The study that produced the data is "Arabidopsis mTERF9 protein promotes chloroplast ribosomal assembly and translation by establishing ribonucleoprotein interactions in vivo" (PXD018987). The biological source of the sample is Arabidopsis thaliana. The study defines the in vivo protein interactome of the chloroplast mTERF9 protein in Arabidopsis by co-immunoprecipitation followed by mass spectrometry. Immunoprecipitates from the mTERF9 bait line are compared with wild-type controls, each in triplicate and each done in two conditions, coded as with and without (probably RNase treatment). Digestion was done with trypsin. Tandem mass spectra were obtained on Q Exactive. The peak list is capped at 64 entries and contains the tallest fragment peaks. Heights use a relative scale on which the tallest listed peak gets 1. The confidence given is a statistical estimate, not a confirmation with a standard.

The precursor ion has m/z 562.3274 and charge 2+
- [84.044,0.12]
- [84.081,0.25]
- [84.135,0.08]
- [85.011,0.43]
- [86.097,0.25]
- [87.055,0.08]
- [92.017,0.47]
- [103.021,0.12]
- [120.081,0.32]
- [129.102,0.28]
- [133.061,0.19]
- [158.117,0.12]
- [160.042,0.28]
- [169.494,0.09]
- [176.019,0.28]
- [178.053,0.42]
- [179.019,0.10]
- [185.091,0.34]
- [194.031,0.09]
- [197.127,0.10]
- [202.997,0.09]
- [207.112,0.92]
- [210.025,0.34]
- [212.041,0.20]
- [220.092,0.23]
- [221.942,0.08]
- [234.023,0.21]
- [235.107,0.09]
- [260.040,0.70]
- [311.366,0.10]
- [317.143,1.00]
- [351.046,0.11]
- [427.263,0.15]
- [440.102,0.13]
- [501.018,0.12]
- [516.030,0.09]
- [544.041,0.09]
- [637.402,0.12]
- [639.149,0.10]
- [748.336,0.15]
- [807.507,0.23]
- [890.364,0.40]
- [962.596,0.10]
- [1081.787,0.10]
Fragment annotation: 133.06 is y1 | 220.09 is y2 | 317.14 is y3 | 427.26 is b4 | 637.40 is b6 | 807.51 is b8 | 84.04 is Q-NH3 immonium | 84.08 is K-NH3 immonium | 86.10 is L/I immonium | 87.06 is N immonium
Match: IGKQPIAVPSN, probability 99%
Modified residues: none; Chemical formula: C50H86N14O15; Calculated mass: 1122.6397 Da; Explained intensity: 26%; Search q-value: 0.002; Measured neutral mass: 1122.640 Da; Cleavage: one end was not made by the enzyme